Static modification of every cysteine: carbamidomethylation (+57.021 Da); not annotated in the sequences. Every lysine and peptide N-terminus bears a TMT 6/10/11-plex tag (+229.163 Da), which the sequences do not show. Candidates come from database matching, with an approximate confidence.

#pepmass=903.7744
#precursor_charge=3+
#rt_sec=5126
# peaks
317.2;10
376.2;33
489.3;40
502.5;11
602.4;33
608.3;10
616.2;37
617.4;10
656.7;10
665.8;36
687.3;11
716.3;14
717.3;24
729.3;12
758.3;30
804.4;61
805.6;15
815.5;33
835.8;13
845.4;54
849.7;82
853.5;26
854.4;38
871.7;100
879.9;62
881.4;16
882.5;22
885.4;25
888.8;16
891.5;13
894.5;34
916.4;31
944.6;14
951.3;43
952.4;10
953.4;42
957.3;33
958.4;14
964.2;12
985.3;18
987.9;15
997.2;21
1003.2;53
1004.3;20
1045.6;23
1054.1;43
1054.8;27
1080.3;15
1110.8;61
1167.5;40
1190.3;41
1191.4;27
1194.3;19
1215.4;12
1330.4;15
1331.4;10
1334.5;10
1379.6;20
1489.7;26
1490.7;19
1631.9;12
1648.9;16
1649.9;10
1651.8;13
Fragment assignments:
mz,ion
376.2,y1
489.3,y2
602.4,y3
717.3,y4
804.4,y5
951.3,y6
1379.6,y10
805.6,y12++
854.4,y13++
716.3,b4
845.4,b5
916.4,b6
1003.2,b7
502.5,b7++
1215.4,b9
608.3,b9++
1330.4,b10
665.8,b10++
758.3,b12++
815.5,b13++
879.9,b14++
953.4,b15++
1054.1,b17++
1110.8,b18++
1167.5,b19++
985.3,b7-H2O
656.7,b10-H2O++
944.6,b15-H2O++
987.9,b16-H2O++
1045.6,b17-H2O++
997.2,b16++ or y16++
952.4,y6 13C
1004.3,b7 13C
1331.4,b10 13C
Peptide call: YGEHEASPDN[Deamidated]GQNEFSDIIK
Match probability: 98%
Other contenders: none found
Calculated monoisotopic mass: 2708.2971 Da
Precursor error: +1.6 ppm
Intensity explained: 58%
Bonds covered: 15 of 19
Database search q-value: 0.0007
Residues the ladder does not order: Y1-H4, G11-Q12

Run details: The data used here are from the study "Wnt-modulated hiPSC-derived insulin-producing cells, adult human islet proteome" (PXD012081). The sample comes from Homo sapiens. Sample conditions: run type: fraction series; material: hiPSC-derived pancreatic endocrine cells and adult pancreatic islets (mixed in TMT pool); extract: basic pH reversed-phase peptide fraction. Protease: trypsin. Mass spectrometer Orbitrap Fusion, fragmentation CID. Fragments were measured at unit resolution, so match them within 0.5 m/z.